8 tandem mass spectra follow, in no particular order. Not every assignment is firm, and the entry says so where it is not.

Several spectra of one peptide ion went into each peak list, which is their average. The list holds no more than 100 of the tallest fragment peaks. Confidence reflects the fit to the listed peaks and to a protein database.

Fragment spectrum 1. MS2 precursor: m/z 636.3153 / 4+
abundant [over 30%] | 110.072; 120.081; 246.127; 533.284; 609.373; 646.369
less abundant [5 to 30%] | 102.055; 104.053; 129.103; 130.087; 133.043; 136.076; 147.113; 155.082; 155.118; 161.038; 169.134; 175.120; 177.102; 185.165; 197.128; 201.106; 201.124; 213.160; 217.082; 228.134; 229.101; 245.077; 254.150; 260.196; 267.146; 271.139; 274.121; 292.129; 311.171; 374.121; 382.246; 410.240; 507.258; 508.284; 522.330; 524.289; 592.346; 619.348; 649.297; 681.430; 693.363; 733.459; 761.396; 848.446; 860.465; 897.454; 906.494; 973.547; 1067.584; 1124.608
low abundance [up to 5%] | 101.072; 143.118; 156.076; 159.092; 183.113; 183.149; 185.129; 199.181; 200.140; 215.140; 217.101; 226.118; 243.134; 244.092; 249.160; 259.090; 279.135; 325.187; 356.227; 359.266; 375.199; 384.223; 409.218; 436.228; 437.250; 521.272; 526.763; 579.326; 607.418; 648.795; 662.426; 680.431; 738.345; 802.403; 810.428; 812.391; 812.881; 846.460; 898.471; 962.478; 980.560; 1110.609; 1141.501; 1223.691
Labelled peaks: 102.055 (immonium E), 110.072 (immonium H), 120.081 (immonium F), 133.043 (a1), 155.082 (int PG), 175.120 (y1), 183.113 (int LS-H2O), 185.165 (int LV-CO), 197.128 (int TL-H2O), 201.124 (int LS), 213.160 (int LV), 215.140 (int TL), 217.082 (int DE-CO), 243.134 (int EL), 245.077 (int DE), 246.127 (a2), 259.090 (int EE), 267.146 (y5++), 274.121 (b2), 374.121 (int DEE), 436.228 (y4), 533.284 (y5), 646.369 (y6), 761.396 (y7), 848.446 (y15++), 860.465 (y8), 973.547 (y9), 1110.609 (y10), 1223.691 (y11)
Rank 1: C[Carbamidomethyl]IDEELSSHFTLHLVDLPGFGR (prob. 99%)
Molecular formula: C113H172N30O35S | Monoisotopic mass: 2541.2322 Da | Backbone bonds with an ion: 11 of 21

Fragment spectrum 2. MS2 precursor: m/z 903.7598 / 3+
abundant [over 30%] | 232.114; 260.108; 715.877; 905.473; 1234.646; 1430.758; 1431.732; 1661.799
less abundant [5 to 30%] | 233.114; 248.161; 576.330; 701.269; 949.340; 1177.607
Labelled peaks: 232.114 (a2), 233.114 (a2 isotope), 248.161 (y2), 260.108 (b2), 576.330 (y5), 701.269 (b6-NH3), 715.877 (y13++), 949.340 (b8), 1177.607 (y10), 1234.646 (y11), 1430.758 (y13), 1661.799 (y15)
Rank 1: C[Carbamidomethyl]VAC[Carbamidomethyl]NLC[Carbamidomethyl]AVAC[Carbamidomethyl]PVGC[Carbamidomethyl]ISLQKAETK (prob. 90%)
Molecular formula: C110H189N33O36S5 | Monoisotopic mass: 2708.2577 Da | Backbone bonds with an ion: 8 of 23

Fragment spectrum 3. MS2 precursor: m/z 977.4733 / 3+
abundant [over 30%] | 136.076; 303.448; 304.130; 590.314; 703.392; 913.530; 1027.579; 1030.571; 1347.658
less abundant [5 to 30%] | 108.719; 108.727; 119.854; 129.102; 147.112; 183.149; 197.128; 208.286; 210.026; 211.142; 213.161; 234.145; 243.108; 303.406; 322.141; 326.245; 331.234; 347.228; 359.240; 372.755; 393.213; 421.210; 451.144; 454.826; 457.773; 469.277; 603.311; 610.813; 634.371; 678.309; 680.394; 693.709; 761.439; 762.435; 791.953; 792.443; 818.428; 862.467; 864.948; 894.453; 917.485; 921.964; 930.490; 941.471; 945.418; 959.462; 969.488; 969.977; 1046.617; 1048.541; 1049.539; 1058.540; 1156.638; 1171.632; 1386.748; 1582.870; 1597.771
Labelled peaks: 129.102 (y1-H2O), 136.076 (immonium Y), 147.112 (y1), 234.145 (y2), 304.130 (b3-H2O), 322.141 (b3), 347.228 (y3), 393.213 (a4), 421.210 (b4), 451.144 (int YGN[Deamidated]D), 590.314 (y5), 680.394 (int PLINEI), 703.392 (y6), 894.453 (y16-NH3++), 913.530 (y8), 1027.579 (y9)
Rank 1: ASYVYGN[Deamidated]DALAYGSQDNLNPLINEISK (prob. 55%); ASYVYGNDALAYGSQDN[Deamidated]LNPLINEISK (prob. 30%)

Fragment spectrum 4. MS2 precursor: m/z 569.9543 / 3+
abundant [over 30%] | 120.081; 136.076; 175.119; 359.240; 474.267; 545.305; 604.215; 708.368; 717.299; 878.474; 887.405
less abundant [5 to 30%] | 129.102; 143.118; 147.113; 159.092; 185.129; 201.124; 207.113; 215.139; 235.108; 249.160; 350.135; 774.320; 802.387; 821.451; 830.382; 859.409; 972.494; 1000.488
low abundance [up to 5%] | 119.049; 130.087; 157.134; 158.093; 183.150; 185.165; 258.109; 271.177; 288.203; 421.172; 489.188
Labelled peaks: 136.076 (immonium Y), 157.134 (int AI-CO), 158.093 (y1-NH3), 175.119 (y1), 185.129 (int AI), 207.113 (int YA-CO), 235.108 (int YA), 258.109 (int ADA), 271.177 (y2-NH3), 288.203 (y2), 350.135 (int YAD), 359.240 (y3), 421.172 (int YADA), 474.267 (y4), 489.188 (b4), 545.305 (y5), 604.215 (b5), 708.368 (y6), 717.299 (b6), 802.387 (a7), 821.451 (y7), 830.382 (b7), 859.409 (a8), 878.474 (y8), 887.405 (b8), 972.494 (a9), 1000.488 (b9)
Rank 1: C[Carbamidomethyl]RGDDLLGIYADAIR (prob. 99%)
Molecular formula: C72H118N22O24S | Monoisotopic mass: 1706.8410 Da | Backbone bonds with an ion: 11 of 14

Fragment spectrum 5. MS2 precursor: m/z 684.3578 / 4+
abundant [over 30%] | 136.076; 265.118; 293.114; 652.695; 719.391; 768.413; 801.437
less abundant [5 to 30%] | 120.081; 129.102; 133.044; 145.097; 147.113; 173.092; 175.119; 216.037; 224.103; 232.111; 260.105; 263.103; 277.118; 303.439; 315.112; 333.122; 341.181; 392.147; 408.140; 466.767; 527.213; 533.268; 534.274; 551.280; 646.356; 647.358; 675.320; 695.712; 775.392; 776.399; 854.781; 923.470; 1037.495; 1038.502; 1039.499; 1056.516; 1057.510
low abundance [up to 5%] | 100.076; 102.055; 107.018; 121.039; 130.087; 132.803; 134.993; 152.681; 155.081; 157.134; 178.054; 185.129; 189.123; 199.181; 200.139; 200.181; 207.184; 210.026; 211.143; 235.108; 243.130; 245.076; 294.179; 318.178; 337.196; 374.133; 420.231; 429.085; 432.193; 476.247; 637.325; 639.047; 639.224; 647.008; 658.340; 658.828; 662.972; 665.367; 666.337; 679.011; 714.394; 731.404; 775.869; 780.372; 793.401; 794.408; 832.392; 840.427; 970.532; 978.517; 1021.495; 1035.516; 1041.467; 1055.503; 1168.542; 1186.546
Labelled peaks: 102.055 (immonium E), 120.081 (immonium F), 133.044 (immonium C(cam)), 145.097 (a2), 155.081 (b2-H2O), 173.092 (b2), 175.119 (y1), 315.112 (b3-H2O), 318.178 (int VFA), 333.122 (b3), 432.193 (b4), 466.767 (y9++), 652.695 (y18+++), 695.712 (y19+++), 714.394 (y14++), 719.391 (y20+++), 768.413 (y21+++), 801.437 (y22+++), 854.781 (y23+++)
Rank 1: ATC[Carbamidomethyl]VFAEPQFRPAVVESVARGTSVR (prob. 90%)
Molecular formula: C119H192N36O36S | Monoisotopic mass: 2733.4021 Da | Backbone bonds with an ion: 9 of 24

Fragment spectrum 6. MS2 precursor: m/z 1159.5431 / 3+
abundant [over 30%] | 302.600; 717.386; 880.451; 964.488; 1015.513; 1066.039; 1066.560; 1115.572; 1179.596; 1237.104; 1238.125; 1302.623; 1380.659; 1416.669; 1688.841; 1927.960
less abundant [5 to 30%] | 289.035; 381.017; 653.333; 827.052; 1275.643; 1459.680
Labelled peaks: 880.451 (y17++), 964.488 (y19++), 1179.596 (y23++), 1237.104 (y24++), 1275.643 (y12), 1380.659 (y27++), 1459.680 (y29++), 1688.841 (y16), 1927.960 (y19)
Rank 1: DALN[Deamidated]SGSAGTEDEVTTPAADNAIAEAAERVTAETK (prob. 60%)

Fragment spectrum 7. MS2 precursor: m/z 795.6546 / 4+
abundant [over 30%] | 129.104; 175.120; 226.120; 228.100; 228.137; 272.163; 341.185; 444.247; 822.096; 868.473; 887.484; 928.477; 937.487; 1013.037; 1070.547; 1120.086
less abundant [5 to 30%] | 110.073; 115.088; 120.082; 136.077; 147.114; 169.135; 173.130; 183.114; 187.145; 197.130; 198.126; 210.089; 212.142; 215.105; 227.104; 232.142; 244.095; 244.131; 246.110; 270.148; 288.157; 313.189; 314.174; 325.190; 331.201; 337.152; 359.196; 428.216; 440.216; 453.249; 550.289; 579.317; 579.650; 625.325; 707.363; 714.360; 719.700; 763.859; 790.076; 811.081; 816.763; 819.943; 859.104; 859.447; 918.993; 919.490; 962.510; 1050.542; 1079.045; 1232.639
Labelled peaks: 120.082 (immonium F), 169.135 (int VP-CO), 175.120 (y1), 197.130 (int VP), 198.126 (int PQ-CO), 215.105 (int VD), 226.120 (int PQ), 227.104 (int EP), 228.100 (b3-H2O), 228.137 (int QV), 246.110 (b3), 270.148 (int SSL-H2O), 288.157 (int SSL), 325.190 (int PQV), 331.201 (a4), 341.185 (b4-H2O), 359.196 (b4), 440.216 (int PQVD), 444.247 (y7++), 550.289 (y9++), 579.317 (y15+++), 579.650 (y15+++ isotope), 707.363 (y12++), 819.943 (y14++), 822.096 (y22+++), 868.473 (y15++), 887.484 (y7), 918.993 (y16++), 919.490 (y16++ isotope), 962.510 (y17++), 1013.037 (y18++), 1070.547 (y19++), 1120.086 (y20++), 1232.639 (y22++)
Rank 1: ASSLLN[Deamidated]EPQVDTSTPPKNTVPDTPRNPFR (prob. 99%)
Molecular formula: C137H219N39O48 | Monoisotopic mass: 3178.5895 Da | Backbone bonds with an ion: 14 of 28

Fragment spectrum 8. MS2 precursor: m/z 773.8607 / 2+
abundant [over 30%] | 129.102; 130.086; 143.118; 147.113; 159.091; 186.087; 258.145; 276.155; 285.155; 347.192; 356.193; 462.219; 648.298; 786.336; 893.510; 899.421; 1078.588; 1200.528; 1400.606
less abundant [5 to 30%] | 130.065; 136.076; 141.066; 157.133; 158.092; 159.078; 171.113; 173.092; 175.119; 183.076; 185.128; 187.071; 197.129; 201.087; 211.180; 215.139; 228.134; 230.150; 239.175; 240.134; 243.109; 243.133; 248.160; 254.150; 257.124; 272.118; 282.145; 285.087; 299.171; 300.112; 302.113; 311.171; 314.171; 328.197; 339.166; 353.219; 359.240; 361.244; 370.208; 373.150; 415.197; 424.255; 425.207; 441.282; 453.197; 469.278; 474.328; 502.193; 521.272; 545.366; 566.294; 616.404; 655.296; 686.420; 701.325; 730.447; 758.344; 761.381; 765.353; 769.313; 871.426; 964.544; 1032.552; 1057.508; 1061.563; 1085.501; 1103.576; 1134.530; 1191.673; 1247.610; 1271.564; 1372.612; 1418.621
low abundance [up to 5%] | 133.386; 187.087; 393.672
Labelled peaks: 129.102 (y1-H2O), 130.086 (y1-NH3), 143.118 (int IG-CO), 147.113 (y1), 158.092 (int AN-CO), 159.078 (int DA-CO), 159.091 (immonium W), 171.113 (int IG), 173.092 (int AE-CO), 183.076 (int AE-H2O), 186.087 (int AN), 187.071 (int DA), 187.087 (int AN isotope), 201.087 (int AE), 243.109 (int GAN), 258.145 (y2-H2O), 272.118 (a2), 276.155 (y2), 300.112 (b2), 302.113 (int WD), 347.192 (y3), 356.193 (int IGAN), 373.150 (int WDA), 393.672 (b7++), 415.197 (int IWD), 462.219 (y4), 502.193 (int WDAE), 648.298 (y5), 655.296 (b6), 758.344 (a7), 761.381 (y6), 765.353 (parent-NH3++), 769.313 (b7-NH3), 786.336 (b7), 871.426 (a8), 899.421 (b8), 1057.508 (a9), 1085.501 (b9), 1134.530 (y10), 1200.528 (b10), 1247.610 (y11), 1271.564 (b11), 1372.612 (a12), 1400.606 (b12)
Rank 1: C[Pyro-carbamidomethyl]RIGANMIWDAEK (prob. 99%)
Monoisotopic mass: 1545.7068 Da | Backbone bonds with an ion: 9 of 12

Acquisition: Species of origin: Escherichia coli. Fragmentation: HCD.